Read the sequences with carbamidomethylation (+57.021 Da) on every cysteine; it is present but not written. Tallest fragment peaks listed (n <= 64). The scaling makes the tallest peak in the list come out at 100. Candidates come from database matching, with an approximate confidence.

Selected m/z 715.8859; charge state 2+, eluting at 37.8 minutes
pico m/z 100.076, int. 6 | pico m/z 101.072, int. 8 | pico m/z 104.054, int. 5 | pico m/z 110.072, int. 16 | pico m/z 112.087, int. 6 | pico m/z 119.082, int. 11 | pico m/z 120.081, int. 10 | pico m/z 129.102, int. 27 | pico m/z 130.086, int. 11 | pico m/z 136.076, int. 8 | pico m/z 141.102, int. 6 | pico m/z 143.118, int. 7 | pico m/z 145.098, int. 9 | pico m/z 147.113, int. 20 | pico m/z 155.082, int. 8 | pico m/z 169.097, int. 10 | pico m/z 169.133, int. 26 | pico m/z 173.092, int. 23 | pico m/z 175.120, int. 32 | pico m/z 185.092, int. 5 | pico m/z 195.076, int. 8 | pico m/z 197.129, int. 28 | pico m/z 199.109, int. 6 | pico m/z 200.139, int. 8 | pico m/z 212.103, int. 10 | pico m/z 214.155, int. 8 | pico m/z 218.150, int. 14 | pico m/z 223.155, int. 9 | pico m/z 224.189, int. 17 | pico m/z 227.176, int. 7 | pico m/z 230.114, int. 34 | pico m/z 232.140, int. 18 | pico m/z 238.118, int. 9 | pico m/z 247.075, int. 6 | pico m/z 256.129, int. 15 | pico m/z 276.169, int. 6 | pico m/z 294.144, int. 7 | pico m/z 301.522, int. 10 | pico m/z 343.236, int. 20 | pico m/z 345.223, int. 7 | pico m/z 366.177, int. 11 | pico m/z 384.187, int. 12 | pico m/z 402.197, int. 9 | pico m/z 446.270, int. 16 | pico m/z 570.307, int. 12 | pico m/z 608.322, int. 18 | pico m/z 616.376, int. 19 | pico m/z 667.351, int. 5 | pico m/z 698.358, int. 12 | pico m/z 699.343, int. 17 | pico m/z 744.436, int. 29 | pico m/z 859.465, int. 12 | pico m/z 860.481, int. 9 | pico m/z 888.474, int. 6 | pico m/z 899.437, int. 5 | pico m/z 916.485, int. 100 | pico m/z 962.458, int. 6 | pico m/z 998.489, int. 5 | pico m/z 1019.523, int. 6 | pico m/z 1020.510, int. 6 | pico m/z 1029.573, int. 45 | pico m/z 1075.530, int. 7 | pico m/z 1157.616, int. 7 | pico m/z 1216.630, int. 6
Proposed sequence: ATTQIGDQGLTLGR, 99%
Mods: none; Elemental formula: C59H103N19O22; Calculated mass: 1429.7525 Da; Precursor error: +3.3 ppm; Bond coverage: 11 of 13; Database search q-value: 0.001; Protein match: Acetyl-CoA C-acyltransferase (OGH68_29140, A0ABY6IDP4); Protein's organism: Streptomyces peucetius; Termini: one end was not made by the enzyme
Ion assignments: immonium Q 101.072; immonium R-NH3 112.087; a2 145.098; b2-H2O 155.082; b2 173.092; y1 175.120; int. TQ-H2O 212.103; int. TQ 230.114; y2 232.140; b3-H2O 256.129; y3 345.223; b4-H2O 384.187; b4 402.197; y4 446.270; y11-H2O++ 570.307; y6 616.376; y7 744.436; y8 859.465; y9 916.485; y10 1029.573; y11 1157.616

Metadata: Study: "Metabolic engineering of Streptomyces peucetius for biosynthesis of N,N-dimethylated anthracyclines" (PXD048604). The origin of the sample is Streptomyces peucetius subsp. caesius. Enzyme: trypsin. Recorded with HCD fragmentation (instrument: Q Exactive HF).